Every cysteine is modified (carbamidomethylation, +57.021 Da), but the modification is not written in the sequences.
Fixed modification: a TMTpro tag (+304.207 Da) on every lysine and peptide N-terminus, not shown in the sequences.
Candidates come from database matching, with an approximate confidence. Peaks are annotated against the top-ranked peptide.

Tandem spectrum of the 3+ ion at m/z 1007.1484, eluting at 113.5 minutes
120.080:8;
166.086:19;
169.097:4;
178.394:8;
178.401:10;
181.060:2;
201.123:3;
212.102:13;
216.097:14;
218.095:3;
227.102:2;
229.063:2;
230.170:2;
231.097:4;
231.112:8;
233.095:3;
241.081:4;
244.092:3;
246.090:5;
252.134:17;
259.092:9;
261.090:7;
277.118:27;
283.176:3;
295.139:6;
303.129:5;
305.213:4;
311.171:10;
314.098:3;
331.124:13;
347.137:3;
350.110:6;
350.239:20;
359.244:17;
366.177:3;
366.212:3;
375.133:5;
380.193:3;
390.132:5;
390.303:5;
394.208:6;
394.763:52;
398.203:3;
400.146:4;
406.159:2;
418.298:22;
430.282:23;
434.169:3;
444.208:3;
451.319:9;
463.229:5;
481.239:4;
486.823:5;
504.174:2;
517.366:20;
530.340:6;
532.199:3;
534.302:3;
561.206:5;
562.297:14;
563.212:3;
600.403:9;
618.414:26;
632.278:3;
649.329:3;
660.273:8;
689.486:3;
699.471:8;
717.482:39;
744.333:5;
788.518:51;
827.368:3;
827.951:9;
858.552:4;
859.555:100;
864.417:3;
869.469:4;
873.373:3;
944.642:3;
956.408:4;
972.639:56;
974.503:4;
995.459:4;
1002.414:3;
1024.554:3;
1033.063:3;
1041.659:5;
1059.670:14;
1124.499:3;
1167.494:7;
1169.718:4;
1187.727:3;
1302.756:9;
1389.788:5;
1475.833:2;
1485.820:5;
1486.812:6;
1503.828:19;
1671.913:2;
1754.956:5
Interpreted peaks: 166.086 is y1 +F, 956.408 is y8, 1167.494 is y10 +PN, 418.298 is b1 +I, 517.366 is b2 +V, 618.414 is b3 +T, 717.482 is b4 +V, 788.518 is b5 +A, 859.555 is b6 +A, 972.639 is b7 +I, 1059.670 is b8 +S, 1187.727 is b9 +Q, 1302.756 is b10 +D, 1389.788 is b11 +S, 1503.828 is b12 +N, 1671.913 is b14 +PA, 277.118 is y2-H2O, 406.159 is y3-H2O, 600.403 is b3-H2O, 699.471 is b4-H2O, 1041.659 is b8-H2O, 1169.718 is b9-H2O, 1485.820 is b12-H2O, 1486.812 is b12-NH3, 1754.956 is b15-H3PO4, 390.303 is a1, 689.486 is a4, 944.642 is a7, 1475.833 is a12, 169.097 is int(PA), 201.123 is int(VT), 212.102 is int(NP), 216.097 is int(SQ), 218.095 is int(NM-CO), 231.097 is int(EE-CO), 233.095 is int(ME-CO), 241.081 is int(EE-H2O), 244.092 is int(QD), 246.090 is int(NM), 259.092 is int(EE), 261.090 is int(ME), 303.129 is int(STN), 311.171 is int(PNV), 331.124 is int(SQD), 347.137 is int(TNM), 350.110 is int(PAT(+79.97)), 375.133 is int(NME), 390.132 is int(MEE), 398.203 is int(PNVS), 434.169 is int(STNM), 444.208 is int(ISQD), 504.174 is int(NMEE), 561.206 is int(PAT(+79.97)PN), 660.273 is int(PAT(+79.97)PNV), 120.080 is imm. F, 305.213 is intact tag
Plausible peptides:
* IVTVAAISQDSNPAT(+79.97)PNVSTNMEEF | firm, 98%
Error: +0.5 ppm
Matched intensity: 68%
Bonds covered: 16 of 24
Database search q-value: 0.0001
Source protein: Transcription factor Sp4 (SP4, Q02446)
Protein's organism: Homo sapiens
Neutral mass: 3018.423 Da
Order taken from the database: P13-A14, P16-N17, V18-E24

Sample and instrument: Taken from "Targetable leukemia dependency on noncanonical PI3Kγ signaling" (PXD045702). The sample comes from Homo sapiens. Conditions of this sample: extract: phosphopeptide enrichment (Fe-NTA). The digesting enzyme was trypsin. The instrument was Orbitrap Fusion Lumos, and the fragmentation method was HCD.